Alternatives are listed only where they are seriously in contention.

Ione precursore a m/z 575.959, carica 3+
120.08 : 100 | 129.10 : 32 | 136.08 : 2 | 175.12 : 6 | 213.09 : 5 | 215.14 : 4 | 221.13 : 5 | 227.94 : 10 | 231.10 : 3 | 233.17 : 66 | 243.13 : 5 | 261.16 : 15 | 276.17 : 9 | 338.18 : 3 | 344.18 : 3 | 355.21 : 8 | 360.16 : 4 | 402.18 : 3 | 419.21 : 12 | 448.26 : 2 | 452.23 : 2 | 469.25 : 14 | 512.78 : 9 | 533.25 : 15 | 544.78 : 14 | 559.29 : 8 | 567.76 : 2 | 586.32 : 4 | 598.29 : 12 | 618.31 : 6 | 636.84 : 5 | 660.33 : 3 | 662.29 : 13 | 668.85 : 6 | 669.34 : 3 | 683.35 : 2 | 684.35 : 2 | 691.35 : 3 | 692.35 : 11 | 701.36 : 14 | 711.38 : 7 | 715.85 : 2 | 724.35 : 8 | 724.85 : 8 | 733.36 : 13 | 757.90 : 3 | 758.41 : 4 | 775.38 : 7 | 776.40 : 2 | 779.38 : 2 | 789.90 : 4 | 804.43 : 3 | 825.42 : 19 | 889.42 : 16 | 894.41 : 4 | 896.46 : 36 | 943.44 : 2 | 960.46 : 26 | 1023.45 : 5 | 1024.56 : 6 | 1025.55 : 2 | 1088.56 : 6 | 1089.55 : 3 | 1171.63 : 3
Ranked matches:
#1 FLETFKANLENPM(+15.99)R, 0.99
Monoisotopic mass: 1724.8556 Da
Matched intensity: 81%
Bond coverage: 12 of 13
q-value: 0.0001
Protein: Pyruvate dehydrogenase protein X component, mitochondrial (Pdhx, Q8BKZ9)
Taxon: Mus musculus
Precursor neutral mass: 1724.855 Da
Peak labels:
120.08 : 100 [Imm-F] | 129.10 : 32 [?] | 136.08 : 2 [?] | 175.12 : 6 [y1] | 213.09 : 5 [internal-ET-H2O] | 215.14 : 4 [internal-LE-CO] | 221.13 : 5 [?] | 227.94 : 10 [?] | 231.10 : 3 [internal-ET] | 233.17 : 66 [a2] | 243.13 : 5 [internal-LE] | 261.16 : 15 [b2] | 276.17 : 9 [internal-FK] | 338.18 : 3 [?] | 344.18 : 3 [internal-LET] | 355.21 : 8 [y3-CH4SO] | 360.16 : 4 [?] | 402.18 : 3 [y3-NH3] | 419.21 : 12 [y3] | 448.26 : 2 [internal-TFKA] | 452.23 : 2 [?] | 469.25 : 14 [y4-CH4SO] | 512.78 : 9 [y9-CH4SO++] | 533.25 : 15 [y4] | 544.78 : 14 [y9++] | 559.29 : 8 [?] | 567.76 : 2 [?] | 586.32 : 4 [y10-CH4SO++] | 598.29 : 12 [y5-CH4SO] | 618.31 : 6 [y10++] | 636.84 : 5 [y11-CH4SO++] | 660.33 : 3 [?] | 662.29 : 13 [y5] | 668.85 : 6 [y11++] | 669.34 : 3 [?] | 683.35 : 2 [?] | 684.35 : 2 [?] | 691.35 : 3 [?] | 692.35 : 11 [?] | 701.36 : 14 [y12-CH4SO++] | 711.38 : 7 [y6-CH4SO] | 715.85 : 2 [?] | 724.35 : 8 [y12-H2O++] | 724.85 : 8 [y12-NH3++] | 733.36 : 13 [y12++] | 757.90 : 3 [y13-CH4SO++] | 758.41 : 4 [y13-CH4SO++ 13C] | 775.38 : 7 [y6] | 776.40 : 2 [?] | 779.38 : 2 [?] | 789.90 : 4 [y13++] | 804.43 : 3 [?] | 825.42 : 19 [y7-CH4SO] | 889.42 : 16 [y7] | 894.41 : 4 [?] | 896.46 : 36 [y8-CH4SO] | 943.44 : 2 [y8-NH3] | 960.46 : 26 [y8] | 1023.45 : 5 [?] | 1024.56 : 6 [?] | 1025.55 : 2 [?] | 1088.56 : 6 [y9] | 1089.55 : 3 [?] | 1171.63 : 3 [y10-CH4SO]

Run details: The study's record names Mus musculus and Heterocephalus glaber. Experimental condition: extract: in-gel tryptic digest. Protein digestion was performed with trypsin. Spectra were recorded on Orbitrap Exploris 480 using HCD fragmentation.